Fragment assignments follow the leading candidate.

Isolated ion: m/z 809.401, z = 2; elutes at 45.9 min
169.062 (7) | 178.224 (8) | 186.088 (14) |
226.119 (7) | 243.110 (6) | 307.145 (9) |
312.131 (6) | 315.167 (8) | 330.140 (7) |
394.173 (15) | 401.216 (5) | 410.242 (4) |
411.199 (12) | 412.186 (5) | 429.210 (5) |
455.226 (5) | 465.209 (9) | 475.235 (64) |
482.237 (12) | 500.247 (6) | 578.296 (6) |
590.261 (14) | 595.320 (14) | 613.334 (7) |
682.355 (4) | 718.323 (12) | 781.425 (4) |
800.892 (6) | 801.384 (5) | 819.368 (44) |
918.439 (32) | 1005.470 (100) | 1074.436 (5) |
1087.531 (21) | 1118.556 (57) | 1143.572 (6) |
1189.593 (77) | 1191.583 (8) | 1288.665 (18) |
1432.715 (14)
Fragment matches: 307.145 -> y2, 475.235 -> y4, 590.261 -> y5, 718.323 -> y6, 819.368 -> y7, 918.439 -> y8, 1005.470 -> y9, 1118.556 -> y10, 1189.593 -> y11, 1288.665 -> y12, 1432.715 -> y14, 186.088 -> b2, 243.110 -> b3, 330.140 -> b4, 429.210 -> b5, 500.247 -> b6, 613.334 -> b7, 1143.572 -> b12, 169.062 -> b2-NH3, 312.131 -> b4-H2O, 411.199 -> b5-H2O, 412.186 -> b5-NH3, 482.237 -> b6-H2O, 595.320 -> b7-H2O, 682.355 -> b8-H2O, 781.425 -> b9-H2O, 401.216 -> a5, 800.892 -> p-NH3(2+), 315.167 -> int. GSVA
Likeliest peptide: GQGSVALSVTQDPAC[Carbamidomethyl]K
Probability correct: 99%
Modifications: carbamidomethylation on C15 | Chemical formula: C66H112N20O25S | Theoretical neutral mass: 1616.7828 Da | Intensity explained: 86% | Precursor neutral mass: 1616.787 Da

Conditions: Digestion enzyme: trypsin. The instrument in this experiment was Orbitrap Fusion Lumos; ions were fragmented by HCD.